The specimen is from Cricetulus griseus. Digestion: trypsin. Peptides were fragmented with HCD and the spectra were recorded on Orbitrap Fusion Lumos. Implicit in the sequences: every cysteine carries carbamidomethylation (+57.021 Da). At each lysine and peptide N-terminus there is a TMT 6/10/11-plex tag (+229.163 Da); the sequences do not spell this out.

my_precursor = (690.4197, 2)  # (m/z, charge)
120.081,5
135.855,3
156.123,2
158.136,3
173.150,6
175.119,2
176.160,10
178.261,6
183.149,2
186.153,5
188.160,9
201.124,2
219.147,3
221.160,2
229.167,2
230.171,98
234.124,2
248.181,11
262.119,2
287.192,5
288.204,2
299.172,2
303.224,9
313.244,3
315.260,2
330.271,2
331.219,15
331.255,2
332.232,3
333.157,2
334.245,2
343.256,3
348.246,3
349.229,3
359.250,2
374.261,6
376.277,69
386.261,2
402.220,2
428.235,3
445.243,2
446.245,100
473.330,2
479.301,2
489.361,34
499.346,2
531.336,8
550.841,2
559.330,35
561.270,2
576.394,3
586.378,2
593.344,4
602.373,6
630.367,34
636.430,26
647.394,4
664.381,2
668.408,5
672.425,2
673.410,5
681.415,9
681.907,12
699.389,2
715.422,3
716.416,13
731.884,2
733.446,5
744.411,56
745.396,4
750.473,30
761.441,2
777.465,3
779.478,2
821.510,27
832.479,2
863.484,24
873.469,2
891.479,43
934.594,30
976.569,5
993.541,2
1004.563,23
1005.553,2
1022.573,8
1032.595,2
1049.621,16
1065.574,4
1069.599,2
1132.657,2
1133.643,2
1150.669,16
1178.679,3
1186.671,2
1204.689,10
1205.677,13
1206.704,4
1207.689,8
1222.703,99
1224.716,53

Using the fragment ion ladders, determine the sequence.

From precursor m/z 690.4197 and charge 2+, the neutral mass comes to 1378.825 Da.

y series, reading in from the C-terminus, initial value water plus a proton (19.018):
y1 376.277: +357.259 = K(+229.16)
y2 489.361: +113.084 = L/I
y3 636.430: +147.069 = F
y4 750.473: +114.043 = N
y5 821.510: +71.037 = A
y6 934.594: +113.084 = L/I
y7 1049.621: +115.027 = D
Remainder from the last y ion to MH+: 330.21 = T with the terminal +229.16

b series from the N-terminal end, starting value H+ (1.007):
b1 331.219: +330.212 = T with the terminal +229.16
b2 446.245: +115.026 = D
b3 559.330: +113.085 = L/I
b4 630.367: +71.037 = A
b5 744.411: +114.044 = N
b6 891.479: +147.068 = F
b7 1004.563: +113.084 = L/I
MH+ - H2O - last b ion: 357.26 = K(+229.16)

Match = TDLANFLK, mass (calc.) = 1378.823 Da. Note that the steps do not separate L from I.

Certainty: 99%
Peak identities: 446.245: b2 | 230.171: cleaved tag | 376.277: y1 | 744.411: b5 | 891.479: b6 | 559.330: b3 | 630.367: b4 | 489.361: y2 | 934.594: y6 | 750.473: y4 | 821.510: y5 | 636.430: y3 | 863.484: a6 | 1004.563: b7 | 1049.621: y7 | 331.219: b1 | 716.416: a5 | 681.907: precursor-NH3^2 | 303.224: a1 | 681.415: precursor-H2O^2 | 531.336: a3 | 602.373: a4 | 120.081: imm. F | 976.569: a7 | 733.446: y4-NH3 | 428.235: b2-H2O | 333.157: ANF internal | 262.119: NF internal | 1032.595: y7-NH3 | 359.250: y1-NH3 | 299.172: LAN internal | 873.469: b6-H2O | 234.124: NF-CO internal